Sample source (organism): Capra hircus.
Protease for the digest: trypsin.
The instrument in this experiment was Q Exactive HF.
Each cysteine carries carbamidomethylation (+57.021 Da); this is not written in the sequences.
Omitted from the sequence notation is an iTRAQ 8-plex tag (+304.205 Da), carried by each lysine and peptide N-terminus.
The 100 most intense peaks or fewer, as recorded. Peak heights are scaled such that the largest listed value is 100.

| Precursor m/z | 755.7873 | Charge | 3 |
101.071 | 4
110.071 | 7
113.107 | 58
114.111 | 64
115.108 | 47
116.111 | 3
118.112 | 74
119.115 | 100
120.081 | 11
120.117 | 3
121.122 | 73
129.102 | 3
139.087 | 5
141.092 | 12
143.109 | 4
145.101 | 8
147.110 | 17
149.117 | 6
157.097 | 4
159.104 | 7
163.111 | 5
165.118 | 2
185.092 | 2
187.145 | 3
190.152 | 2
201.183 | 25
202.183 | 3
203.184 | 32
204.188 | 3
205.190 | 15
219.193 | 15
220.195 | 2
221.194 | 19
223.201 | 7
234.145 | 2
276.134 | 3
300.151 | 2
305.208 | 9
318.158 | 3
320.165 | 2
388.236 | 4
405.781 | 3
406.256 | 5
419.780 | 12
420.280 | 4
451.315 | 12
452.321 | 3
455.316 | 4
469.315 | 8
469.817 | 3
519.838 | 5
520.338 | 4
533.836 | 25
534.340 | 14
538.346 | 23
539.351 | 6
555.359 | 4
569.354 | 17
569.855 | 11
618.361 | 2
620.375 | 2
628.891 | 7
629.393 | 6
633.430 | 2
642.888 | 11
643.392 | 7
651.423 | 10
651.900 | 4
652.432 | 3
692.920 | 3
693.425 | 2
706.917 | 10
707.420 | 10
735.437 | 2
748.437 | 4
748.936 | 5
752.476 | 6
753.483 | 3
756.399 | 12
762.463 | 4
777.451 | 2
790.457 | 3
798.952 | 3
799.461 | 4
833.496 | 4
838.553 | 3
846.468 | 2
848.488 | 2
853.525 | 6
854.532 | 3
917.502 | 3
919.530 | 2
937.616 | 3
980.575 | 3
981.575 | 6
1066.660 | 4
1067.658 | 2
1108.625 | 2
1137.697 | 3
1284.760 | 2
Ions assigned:
451.32 y1 +K
538.35 y2 +S
651.42 y3 +I
752.48 y4 +T
853.53 y5 +T
981.58 y6 +Q
406.26 b1 +T
838.55 b2 +K
419.78 b2 2+
937.62 b3 +V
469.32 b3 2+
1066.66 b4 +E
533.84 b4 2+
1137.70 b5 +A
569.35 b5 2+
1284.76 b6 +F
642.89 b6 2+
706.92 b7 2+ +Q
520.34 y2-H2O
748.44 b8-H2O 2+
748.94 b8-NH3 2+
798.95 b9-H2O 2+
799.46 b9-NH3 2+
300.15 internal VEA
101.07 immonium Q
305.21 cleaved tag
113.11 tag reporter
114.11 tag reporter
115.11 tag reporter
116.11 tag reporter
118.11 tag reporter
119.12 tag reporter
120.12 tag reporter
121.12 tag reporter
420.28 b2 2+ M+1
452.32 y1 M+1
469.82 b3 2+ M+1
534.34 b4 2+ M+1
539.35 y2 M+1
569.86 b5 2+ M+1
643.39 b6 2+ M+1
652.43 y3 M+1
707.42 b7 2+ M+1
753.48 y4 M+1
854.53 y5 M+1
1067.66 b4 M+1
Sequences that fit:
1) TKVEAFQTTISK (prob. 0.99)
Molecular formula: C81[13C]21H173N24[15N]3O29; Calculated mass: 2264.3508 Da; Error: -4.7 ppm; Backbone bonds with an ion: 11 of 11; Source protein: Proteasome activator complex subunit 2 (PSME2, A0A8C2QVV6); Protein positions: 204-215; Taxon: Capra hircus; Precursor neutral mass: 2264.340 Da; Order not fixed by the main ion series: none